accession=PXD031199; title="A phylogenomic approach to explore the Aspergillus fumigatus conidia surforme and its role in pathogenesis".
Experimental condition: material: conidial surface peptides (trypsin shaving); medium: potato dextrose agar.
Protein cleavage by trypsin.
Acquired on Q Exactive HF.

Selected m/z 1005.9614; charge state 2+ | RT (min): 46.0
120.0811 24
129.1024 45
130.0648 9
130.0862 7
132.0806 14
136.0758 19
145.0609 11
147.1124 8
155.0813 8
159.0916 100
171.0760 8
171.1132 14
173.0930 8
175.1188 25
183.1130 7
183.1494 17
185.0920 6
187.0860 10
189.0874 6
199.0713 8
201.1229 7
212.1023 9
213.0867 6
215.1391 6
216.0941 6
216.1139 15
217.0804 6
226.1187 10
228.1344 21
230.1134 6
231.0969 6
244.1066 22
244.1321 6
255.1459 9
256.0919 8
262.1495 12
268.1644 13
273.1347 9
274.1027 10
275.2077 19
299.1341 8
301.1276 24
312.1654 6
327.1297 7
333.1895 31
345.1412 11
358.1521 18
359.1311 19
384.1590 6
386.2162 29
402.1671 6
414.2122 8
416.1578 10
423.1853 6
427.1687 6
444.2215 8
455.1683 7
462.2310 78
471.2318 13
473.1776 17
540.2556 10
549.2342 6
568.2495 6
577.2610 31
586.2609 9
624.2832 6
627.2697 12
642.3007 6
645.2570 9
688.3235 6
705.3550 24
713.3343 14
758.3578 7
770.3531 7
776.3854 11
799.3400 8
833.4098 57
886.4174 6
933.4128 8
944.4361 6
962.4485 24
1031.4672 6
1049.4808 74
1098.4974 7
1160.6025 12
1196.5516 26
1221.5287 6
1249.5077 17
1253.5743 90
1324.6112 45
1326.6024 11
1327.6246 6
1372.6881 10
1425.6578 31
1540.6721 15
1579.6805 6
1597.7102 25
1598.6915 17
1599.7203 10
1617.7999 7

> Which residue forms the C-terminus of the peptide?
Arginine (R)

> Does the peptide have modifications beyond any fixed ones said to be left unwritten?
No modification to report.

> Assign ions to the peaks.
F immonium 120.08 | int. TA-H2O 155.08 | W immonium 159.09 | b2 171.11 | int. TA 173.09 | y1 175.12 | int. DT-CO 189.09 | int. DT-H2O 199.07 | int. TAG-H2O 212.10 | int. GW-CO 216.11 | int. DT 217.08 | b3 228.13 | int. TAG 230.11 | int. GW 244.11 | int. GDT-H2O 256.09 | y2 262.15 | int. GDT 274.10 | int. GGW 301.13 | y3 333.19 | int. GDTA 345.14 | int. GGWG 358.15 | a4 386.22 | b4 414.21 | int. GWGD 416.16 | y4-H2O 444.22 | y4 462.23 | b5 471.23 | b6-H2O 568.25 | y5 577.26 | b6 586.26 | y6-NH3 688.32 | y6 705.36 | y14^2+ 713.33 | b8 758.36 | y7 776.39 | y8 833.41 | b10-H2O 944.44 | b10 962.45 | b11-H2O 1031.47 | b11 1049.48 | y11 1196.55 | y12 1253.57 | y13 1324.61 | y14 1425.66 | y15 1540.67 | y16-H2O 1579.68 | y16 1597.71

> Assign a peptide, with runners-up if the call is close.
1) IGGWGDTAGFSEGAKDEASR (almost certain)

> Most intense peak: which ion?
Peak m/z 159.0916 -> W immonium: the immonium ion of tryptophan.

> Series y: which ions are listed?
y1, y2, y3, y4, y5, y6, y7, y8, y11, y12, y13, y14, y15 and y16.